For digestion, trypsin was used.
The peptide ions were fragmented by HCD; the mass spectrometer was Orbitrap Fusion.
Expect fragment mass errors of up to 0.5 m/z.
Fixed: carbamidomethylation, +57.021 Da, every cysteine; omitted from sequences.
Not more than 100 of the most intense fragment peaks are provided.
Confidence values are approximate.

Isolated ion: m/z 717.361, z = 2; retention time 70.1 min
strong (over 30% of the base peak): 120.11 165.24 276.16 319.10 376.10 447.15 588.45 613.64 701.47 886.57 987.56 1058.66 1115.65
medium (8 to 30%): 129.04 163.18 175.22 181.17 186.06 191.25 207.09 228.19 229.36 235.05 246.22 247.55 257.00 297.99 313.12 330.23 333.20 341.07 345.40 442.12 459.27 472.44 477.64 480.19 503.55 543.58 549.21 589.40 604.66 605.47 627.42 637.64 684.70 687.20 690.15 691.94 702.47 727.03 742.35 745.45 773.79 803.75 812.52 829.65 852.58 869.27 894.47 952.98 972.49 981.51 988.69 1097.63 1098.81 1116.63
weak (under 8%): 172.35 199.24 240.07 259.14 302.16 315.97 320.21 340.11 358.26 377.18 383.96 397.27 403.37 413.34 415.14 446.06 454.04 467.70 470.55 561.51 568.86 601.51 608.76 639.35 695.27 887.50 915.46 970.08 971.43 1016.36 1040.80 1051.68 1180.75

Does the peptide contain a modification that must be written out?
Yes, it is modified: carbamylation on the N-terminus.

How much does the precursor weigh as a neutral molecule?
It comes to 1432.707 Da, via (m/z − 1.00728) × 2.

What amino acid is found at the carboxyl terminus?
It is arginine (R).

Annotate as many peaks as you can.
y1 +R 175.22
y2 +A 246.22
y3 +V 345.40
y4 +N 459.27
y5 +E 588.45
y6 +L 701.47
y7 +Q 829.65
y8 +G 886.57
y9 +T 987.56
y10 +A 1058.66
y11 +G 1115.65
b1 +[Carbamyl]-F 191.25
b2 +Q 319.10
b3 +G 376.10
b4 +A 447.15
y2-H2O 228.19
y7-NH3 812.52
y11-H2O 1097.63
b2-NH3 302.16
b3-H2O 358.26
a1 163.18
F immonium 120.11
b3 13C 377.18
y5 13C 589.40
y6 13C 702.47
y8 13C 887.50
y9 13C 988.69
y11-H2O 13C 1098.81
y11 13C 1116.63

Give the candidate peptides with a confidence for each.
- [Carbamyl]-FQGATGQLENVAR: very likely, 85%

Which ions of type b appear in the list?
b1, b2, b3 and b4.